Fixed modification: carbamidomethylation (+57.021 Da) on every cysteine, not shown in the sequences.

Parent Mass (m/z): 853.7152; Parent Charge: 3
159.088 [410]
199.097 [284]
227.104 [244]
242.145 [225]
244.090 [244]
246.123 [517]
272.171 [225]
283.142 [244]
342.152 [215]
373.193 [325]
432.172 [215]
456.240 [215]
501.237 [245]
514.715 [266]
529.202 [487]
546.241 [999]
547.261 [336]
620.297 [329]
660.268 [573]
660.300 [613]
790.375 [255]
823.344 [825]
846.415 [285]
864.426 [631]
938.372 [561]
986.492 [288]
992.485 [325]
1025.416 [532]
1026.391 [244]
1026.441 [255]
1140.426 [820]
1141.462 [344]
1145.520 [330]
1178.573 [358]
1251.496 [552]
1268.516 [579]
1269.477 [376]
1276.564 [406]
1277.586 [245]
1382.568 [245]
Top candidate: CIVQSYLQWLQDSDYNPNCR
Reliability: confident
Calculated monoisotopic mass: 2558.1318 Da
Intensity explained: 50%
Backbone bonds with an ion: 11 of 19
From protein: Zinc finger protein-like 1 (ZFPL1, O95159)
Location: 35-54
Order not shown by the fragments: C1-V3, Q4-L7, P17-R20
Annotated peaks:
m/z 546.241: y_4
m/z 660.300: y_5
m/z 823.344: y_6
m/z 938.372: y_7
m/z 1025.416: y_8
m/z 1140.426: y_9
m/z 1268.516: y_10
m/z 373.193: b_3
m/z 864.426: b_7
m/z 992.485: b_8
m/z 1178.573: b_9
m/z 432.172: y_3-17
m/z 846.415: b_7-18
m/z 246.123: a_2
m/z 244.090: QD internal

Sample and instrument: organism=Homo sapiens. Peptides were produced with trypsin as the protease. The mass spectrometer used for acquisition was TripleTOF 5600.